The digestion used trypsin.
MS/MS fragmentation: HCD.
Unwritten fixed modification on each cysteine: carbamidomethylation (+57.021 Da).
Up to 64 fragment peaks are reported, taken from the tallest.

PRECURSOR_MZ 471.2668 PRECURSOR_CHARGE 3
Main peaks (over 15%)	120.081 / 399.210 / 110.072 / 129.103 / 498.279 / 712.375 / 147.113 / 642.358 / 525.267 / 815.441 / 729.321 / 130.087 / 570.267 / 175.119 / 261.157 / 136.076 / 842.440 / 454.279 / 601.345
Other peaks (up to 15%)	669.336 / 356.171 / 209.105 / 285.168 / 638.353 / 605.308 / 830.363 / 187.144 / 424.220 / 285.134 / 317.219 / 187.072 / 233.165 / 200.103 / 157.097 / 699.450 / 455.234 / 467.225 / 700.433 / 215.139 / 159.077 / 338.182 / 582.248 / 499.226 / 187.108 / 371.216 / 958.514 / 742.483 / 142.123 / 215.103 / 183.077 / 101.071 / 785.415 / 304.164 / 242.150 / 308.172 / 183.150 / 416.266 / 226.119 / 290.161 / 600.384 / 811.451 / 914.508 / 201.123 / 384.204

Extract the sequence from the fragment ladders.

Precursor: m/z 471.2668; charge: 3+; neutral mass: 1410.779 Da.

Here is the y series, read from the C-terminus and starting from water plus a proton (19.018):
y1 147.113: +128.095 = K
y3 317.219: +170.106 = possibly A + V, or G + L/I
y4 454.279: +137.060 = H
y5 601.345: +147.066 = F
y7 815.441: +214.096 = possibly D + V
y8 914.508: +99.067 = V
From the end of the y ladder to the whole peptide (MH+): 497.28 = a stretch that the mass alone does not identify

The b ions, taken from the N-terminus, build up from a proton (1.007):
b2 285.168: +284.161 = possibly Q + R
b3 399.210: +114.042 = N
b4 498.279: +99.069 = V
b6 712.375: +214.096 = possibly D + V
b7 811.451: +99.076 = V
b8 958.514: +147.063 = F

Across the two ladders, b 712.375 to the complement of y 815.441: 115.02 = D

Putting the steps together: (284.161 Da)NVVDVFH(170.106 Da)K. This is not a full sequence.

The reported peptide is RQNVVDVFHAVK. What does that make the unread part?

RQ accounts for the 284.161 gap (calc. 284.160).
AV accounts for the 170.106 gap (calc. 170.106).
The peptide's calculated mass is 1410.773 Da.

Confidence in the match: secure, 99%
Matched peaks: 120.081 imm F | 399.210 b3 | 110.072 imm H | 129.103 y1-18 | 498.279 b4 | 712.375 b6 | 147.113 y1 | 815.441 y7 | 130.087 y1-17 | 454.279 y4 | 601.345 y5 | 356.171 int FHA | 209.105 int HA | 285.168 b2 | 285.134 int FH | 317.219 y3 | 187.108 int VD-28 | 371.216 a3 | 958.514 b8 | 215.103 int VD | 101.071 imm Q | 308.172 int HAV | 811.451 b7 | 914.508 y8 | 384.204 int VFH
Likely interfering peptide: VGFITYNK, 2+, precursor 471.26. Ions: 157.097 b2 | 261.157 y2 | 304.164 b3 | 424.220 y3 | 525.267 y4 | 638.353 y5 | 842.440 y7